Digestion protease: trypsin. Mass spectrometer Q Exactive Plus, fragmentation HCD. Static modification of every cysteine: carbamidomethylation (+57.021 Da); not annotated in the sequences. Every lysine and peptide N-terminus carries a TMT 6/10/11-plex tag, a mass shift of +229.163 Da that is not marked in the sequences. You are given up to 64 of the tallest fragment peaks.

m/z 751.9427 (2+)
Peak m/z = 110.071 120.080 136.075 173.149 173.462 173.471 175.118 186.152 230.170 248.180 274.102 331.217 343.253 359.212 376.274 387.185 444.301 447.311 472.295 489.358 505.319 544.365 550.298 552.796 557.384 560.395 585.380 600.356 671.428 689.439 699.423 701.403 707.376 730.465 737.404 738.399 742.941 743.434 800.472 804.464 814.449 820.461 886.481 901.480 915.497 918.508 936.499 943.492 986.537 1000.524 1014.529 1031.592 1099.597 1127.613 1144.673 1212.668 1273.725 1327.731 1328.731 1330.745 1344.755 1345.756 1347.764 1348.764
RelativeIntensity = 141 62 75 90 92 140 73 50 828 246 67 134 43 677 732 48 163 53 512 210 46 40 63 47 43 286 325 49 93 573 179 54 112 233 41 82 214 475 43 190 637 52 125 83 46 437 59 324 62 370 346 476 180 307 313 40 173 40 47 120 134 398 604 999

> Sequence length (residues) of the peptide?
A total of 9 residues.

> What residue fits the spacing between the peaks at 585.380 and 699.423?
A gap of 114.043 fits asparagine (N), residue mass 114.043.

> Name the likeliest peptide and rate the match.
EILNDEALK
Posterior probability: 0.99

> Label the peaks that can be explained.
[(376.274, "y1"), (489.358, "y2"), (560.395, "y3"), (689.439, "y4"), (804.464, "y5"), (918.508, "y6"), (1031.592, "y7"), (1144.673, "y8"), (359.212, "b1"), (472.295, "b2"), (585.380, "b3"), (699.423, "b4"), (814.449, "b5"), (943.492, "b6"), (1014.529, "b7"), (1127.613, "b8"), (671.428, "y4-H2O"), (901.480, "y6-NH3"), (331.217, "a1"), (444.301, "a2"), (557.384, "a3"), (915.497, "a6"), (986.537, "a7"), (742.941, "precursor-H2O(2+)"), (743.434, "precursor-NH3(2+)"), (230.170, "cleaved tag")]

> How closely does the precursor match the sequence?
Error -3.3 ppm vs. calculated m/z 751.9452.

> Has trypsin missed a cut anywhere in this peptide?
Zero missed sites.

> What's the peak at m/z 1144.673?
mz=1144.673; ion=y8; description=the last 8 residues (ILNDEALK), charge 1+

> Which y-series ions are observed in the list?
y1, y2, y3, y4, y5, y6, y7 and y8.